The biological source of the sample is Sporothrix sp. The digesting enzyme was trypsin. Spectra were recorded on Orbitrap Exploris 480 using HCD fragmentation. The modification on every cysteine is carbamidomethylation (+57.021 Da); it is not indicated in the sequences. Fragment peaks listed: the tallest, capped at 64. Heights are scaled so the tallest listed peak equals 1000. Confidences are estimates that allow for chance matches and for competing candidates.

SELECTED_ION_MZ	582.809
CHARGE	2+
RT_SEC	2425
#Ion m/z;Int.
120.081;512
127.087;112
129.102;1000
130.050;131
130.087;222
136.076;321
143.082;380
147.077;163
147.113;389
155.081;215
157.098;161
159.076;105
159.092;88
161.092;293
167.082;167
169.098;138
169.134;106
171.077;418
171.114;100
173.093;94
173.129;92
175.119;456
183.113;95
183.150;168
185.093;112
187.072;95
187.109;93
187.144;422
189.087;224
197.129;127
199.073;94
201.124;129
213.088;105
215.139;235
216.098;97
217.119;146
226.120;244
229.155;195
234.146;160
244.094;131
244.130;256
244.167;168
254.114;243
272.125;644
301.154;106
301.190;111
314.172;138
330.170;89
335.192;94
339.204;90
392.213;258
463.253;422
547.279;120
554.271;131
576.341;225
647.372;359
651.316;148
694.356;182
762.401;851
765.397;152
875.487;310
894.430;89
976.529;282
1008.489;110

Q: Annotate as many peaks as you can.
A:
147.113 → y1
234.146 → y2
335.192 → y3
392.213 → y4
463.253 → y5
576.341 → y6
647.372 → y7
762.401 → y8
875.487 → y9
976.529 → y10
189.087 → b2
129.102 → y1-18
130.087 → y1-17
217.119 → y2-17
171.077 → b2-18
272.125 → b3-18
161.092 → a2

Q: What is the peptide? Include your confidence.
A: STTLDAIAGTSK (confidence 99%)

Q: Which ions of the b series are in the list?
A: b2.

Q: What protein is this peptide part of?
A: ABC transporter domain-containing protein (SEUCBS140593_008753, A0ABP0CP69, Sporothrix eucalyptigena), residues 535 to 546.

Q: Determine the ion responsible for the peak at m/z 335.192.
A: The m/z 335.192 peak is y3, meaning the last 3 residues (TSK), charge 1+.

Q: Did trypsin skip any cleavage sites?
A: None present.